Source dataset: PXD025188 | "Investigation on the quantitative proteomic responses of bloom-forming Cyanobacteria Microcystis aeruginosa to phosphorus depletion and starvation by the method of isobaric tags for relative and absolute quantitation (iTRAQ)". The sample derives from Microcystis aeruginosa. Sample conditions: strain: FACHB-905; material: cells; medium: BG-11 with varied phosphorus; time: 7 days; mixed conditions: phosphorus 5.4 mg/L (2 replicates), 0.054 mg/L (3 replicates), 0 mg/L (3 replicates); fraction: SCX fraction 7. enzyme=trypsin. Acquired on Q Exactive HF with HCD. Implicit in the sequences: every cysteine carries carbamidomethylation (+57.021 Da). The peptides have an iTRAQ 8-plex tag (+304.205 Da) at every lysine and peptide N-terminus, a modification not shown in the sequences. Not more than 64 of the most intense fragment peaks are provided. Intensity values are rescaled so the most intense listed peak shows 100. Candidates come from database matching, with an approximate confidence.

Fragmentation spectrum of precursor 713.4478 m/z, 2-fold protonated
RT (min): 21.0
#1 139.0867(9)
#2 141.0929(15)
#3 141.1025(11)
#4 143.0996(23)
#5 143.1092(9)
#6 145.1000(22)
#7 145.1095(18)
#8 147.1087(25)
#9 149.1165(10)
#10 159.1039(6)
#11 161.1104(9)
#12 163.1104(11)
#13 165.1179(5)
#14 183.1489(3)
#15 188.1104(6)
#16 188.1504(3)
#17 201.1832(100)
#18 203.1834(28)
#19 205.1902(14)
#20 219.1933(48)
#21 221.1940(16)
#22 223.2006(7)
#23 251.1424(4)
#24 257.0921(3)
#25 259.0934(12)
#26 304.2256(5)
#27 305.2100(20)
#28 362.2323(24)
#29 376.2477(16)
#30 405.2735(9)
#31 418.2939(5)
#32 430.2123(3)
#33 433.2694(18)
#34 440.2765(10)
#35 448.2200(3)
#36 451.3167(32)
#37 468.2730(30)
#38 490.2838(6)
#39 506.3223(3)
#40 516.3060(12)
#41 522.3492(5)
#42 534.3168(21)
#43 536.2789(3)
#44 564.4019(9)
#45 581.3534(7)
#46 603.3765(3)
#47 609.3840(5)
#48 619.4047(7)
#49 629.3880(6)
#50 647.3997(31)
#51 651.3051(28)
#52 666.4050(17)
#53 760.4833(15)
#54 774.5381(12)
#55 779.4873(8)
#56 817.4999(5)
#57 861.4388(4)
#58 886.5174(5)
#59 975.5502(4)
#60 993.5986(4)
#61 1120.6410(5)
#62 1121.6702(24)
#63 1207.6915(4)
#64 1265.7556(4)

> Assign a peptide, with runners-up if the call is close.
#1 GATLIGSAK (near certain, 99%)

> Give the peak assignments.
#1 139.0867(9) [n/a]
#2 141.0929(15) [n/a]
#3 141.1025(11) [n/a]
#4 143.0996(23) [n/a]
#5 143.1092(9) [n/a]
#6 145.1000(22) [n/a]
#7 145.1095(18) [n/a]
#8 147.1087(25) [n/a]
#9 149.1165(10) [n/a]
#10 159.1039(6) [n/a]
#11 161.1104(9) [n/a]
#12 163.1104(11) [n/a]
#13 165.1179(5) [n/a]
#14 183.1489(3) [n/a]
#15 188.1104(6) [n/a]
#16 188.1504(3) [n/a]
#17 201.1832(100) [n/a]
#18 203.1834(28) [n/a]
#19 205.1902(14) [n/a]
#20 219.1933(48) [n/a]
#21 221.1940(16) [n/a]
#22 223.2006(7) [n/a]
#23 251.1424(4) [n/a]
#24 257.0921(3) [n/a]
#25 259.0934(12) [n/a]
#26 304.2256(5) [n/a]
#27 305.2100(20) [intact tag]
#28 362.2323(24) [b1]
#29 376.2477(16) [n/a]
#30 405.2735(9) [a2]
#31 418.2939(5) [n/a]
#32 430.2123(3) [n/a]
#33 433.2694(18) [b2]
#34 440.2765(10) [n/a]
#35 448.2200(3) [n/a]
#36 451.3167(32) [y1]
#37 468.2730(30) [n/a]
#38 490.2838(6) [n/a]
#39 506.3223(3) [a3]
#40 516.3060(12) [b3-H2O]
#41 522.3492(5) [y2]
#42 534.3168(21) [b3]
#43 536.2789(3) [n/a]
#44 564.4019(9) [n/a]
#45 581.3534(7) [n/a]
#46 603.3765(3) [n/a]
#47 609.3840(5) [y3]
#48 619.4047(7) [a4]
#49 629.3880(6) [b4-H2O]
#50 647.3997(31) [b4]
#51 651.3051(28) [n/a]
#52 666.4050(17) [y4]
#53 760.4833(15) [b5]
#54 774.5381(12) [n/a]
#55 779.4873(8) [y5]
#56 817.4999(5) [b6]
#57 861.4388(4) [n/a]
#58 886.5174(5) [b7-H2O]
#59 975.5502(4) [n/a]
#60 993.5986(4) [n/a]
#61 1120.6410(5) [n/a]
#62 1121.6702(24) [n/a]
#63 1207.6915(4) [n/a]
#64 1265.7556(4) [n/a]